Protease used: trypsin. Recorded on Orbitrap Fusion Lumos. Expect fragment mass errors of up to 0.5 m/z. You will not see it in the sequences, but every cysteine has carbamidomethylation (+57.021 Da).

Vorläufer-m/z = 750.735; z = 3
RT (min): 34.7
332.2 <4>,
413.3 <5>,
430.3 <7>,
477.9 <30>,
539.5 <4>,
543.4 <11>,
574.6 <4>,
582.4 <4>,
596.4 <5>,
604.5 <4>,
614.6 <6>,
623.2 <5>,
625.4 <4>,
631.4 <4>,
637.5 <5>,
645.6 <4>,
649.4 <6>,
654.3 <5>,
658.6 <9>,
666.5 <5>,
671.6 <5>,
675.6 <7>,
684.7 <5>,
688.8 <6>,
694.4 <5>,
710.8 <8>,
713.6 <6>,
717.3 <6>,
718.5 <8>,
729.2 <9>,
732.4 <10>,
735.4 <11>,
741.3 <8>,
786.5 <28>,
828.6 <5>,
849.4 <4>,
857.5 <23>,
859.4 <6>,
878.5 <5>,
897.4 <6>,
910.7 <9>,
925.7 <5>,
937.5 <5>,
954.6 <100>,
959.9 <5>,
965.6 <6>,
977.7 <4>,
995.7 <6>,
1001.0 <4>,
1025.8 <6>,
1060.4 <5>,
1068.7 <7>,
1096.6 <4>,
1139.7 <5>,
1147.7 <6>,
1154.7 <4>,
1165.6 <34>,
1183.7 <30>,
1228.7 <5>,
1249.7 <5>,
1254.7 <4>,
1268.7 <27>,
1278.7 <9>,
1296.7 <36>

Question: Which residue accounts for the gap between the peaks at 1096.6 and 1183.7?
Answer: The separation is 87.1, consistent with serine (S) at residue mass 87.0.

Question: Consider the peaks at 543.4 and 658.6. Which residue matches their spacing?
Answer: The residue mass of aspartate (D) is 115.0, which matches the gap of 115.2.

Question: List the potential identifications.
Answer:
- EAMVPRPDVTSIPAGADLAAIR (prob. 99%)

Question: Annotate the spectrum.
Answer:
- 430.3: y4
- 543.4: y5 +L
- 658.6: y6 +D
- 786.5: y8 +GA
- 857.5: y9 +A
- 954.6: y10 +P
- 477.9: y10²⁺
- 1154.7: y12 +SI
- 735.4: y15²⁺ +DVT
- 910.7: y18²⁺ +PRP
- 1025.8: y20²⁺ +MV
- 332.2: b3 +EAM
- 995.7: b9
- 1096.6: b10 +T
- 1183.7: b11 +S
- 1296.7: b12 +I
- 666.5: b6-H2O
- 878.5: b8-H2O
- 1165.6: b11-H2O
- 1278.7: b12-H2O
- 1268.7: a12

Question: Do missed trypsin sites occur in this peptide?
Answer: Missed cleavages: none.

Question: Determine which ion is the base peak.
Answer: The peak at m/z 954.6 belongs to y10, i.e. the last 10 residues (PAGADLAAIR), charge 1+.